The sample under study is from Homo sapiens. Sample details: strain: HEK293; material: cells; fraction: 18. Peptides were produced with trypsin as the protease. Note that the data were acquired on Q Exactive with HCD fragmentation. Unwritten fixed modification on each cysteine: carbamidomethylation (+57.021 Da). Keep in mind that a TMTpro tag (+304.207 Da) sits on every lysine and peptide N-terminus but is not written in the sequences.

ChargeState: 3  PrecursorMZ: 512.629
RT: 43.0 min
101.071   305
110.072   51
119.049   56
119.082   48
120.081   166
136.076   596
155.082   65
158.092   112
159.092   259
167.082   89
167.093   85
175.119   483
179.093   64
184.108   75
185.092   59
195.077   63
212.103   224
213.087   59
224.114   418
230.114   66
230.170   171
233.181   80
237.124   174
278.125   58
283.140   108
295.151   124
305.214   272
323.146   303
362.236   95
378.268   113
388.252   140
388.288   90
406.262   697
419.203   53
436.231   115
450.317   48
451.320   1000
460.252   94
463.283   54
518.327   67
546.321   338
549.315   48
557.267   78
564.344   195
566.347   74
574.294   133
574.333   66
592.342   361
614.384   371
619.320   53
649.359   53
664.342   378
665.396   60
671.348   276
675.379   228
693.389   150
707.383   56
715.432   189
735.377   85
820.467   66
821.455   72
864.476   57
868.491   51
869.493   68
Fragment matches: immonium Q = 101.071; immonium Y = 136.076; immonium W = 159.092; int. TQ-H2O = 212.103; int. TQ = 230.114; whole tag = 305.214; a1 = 378.268; b1 = 406.262; y1 = 451.320; a2 = 564.344; b2-H2O = 574.333; b2 = 592.342; y2 = 614.384; a3 = 665.396; b3-H2O = 675.379; b3 = 693.389; y3 = 715.432; b4 = 821.455
Peptide: TWTQTYK [98%]
Modifications: only the fixed ones
Molecular formula: C59[13C]14H112N12[15N]4O19
Monoisotopic mass: 1534.8641 Da
Observed mass: 1534.865 Da